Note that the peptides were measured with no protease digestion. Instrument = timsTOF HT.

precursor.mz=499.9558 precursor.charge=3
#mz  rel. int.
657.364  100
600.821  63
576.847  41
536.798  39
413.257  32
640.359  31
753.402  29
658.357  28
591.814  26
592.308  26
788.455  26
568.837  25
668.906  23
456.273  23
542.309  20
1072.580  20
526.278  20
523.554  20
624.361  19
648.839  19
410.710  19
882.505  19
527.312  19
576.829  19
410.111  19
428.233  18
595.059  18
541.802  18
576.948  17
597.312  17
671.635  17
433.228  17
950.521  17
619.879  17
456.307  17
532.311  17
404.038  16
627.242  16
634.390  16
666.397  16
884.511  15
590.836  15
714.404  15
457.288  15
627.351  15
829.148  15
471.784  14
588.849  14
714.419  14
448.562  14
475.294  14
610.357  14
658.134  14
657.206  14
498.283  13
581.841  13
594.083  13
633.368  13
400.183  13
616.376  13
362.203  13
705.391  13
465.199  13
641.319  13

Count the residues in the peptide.
It contains 13 residues.

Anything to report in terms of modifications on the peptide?
No reportable modification.

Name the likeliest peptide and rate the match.
AILQHFNLKSLVD
P(correct): 99%

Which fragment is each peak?
mz,ion
433.228,y4
526.278,internal-LQHF
536.798,y9(2+)
576.829,b10(2+)
591.814,y10-18(2+)
592.308,y10-17(2+)
600.821,y10(2+)
624.361,b11-18(2+)
633.368,b11(2+)
648.839,y11-17(2+)
657.364,y11(2+)
705.391,y12-17(2+)
788.455,y7
1072.580,y9

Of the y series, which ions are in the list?
y4, y7, y9, y10 and y11.

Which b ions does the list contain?
b10 and b11.

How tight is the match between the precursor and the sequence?
Calculation gives m/z 499.9523, hence an error of +7.0 ppm.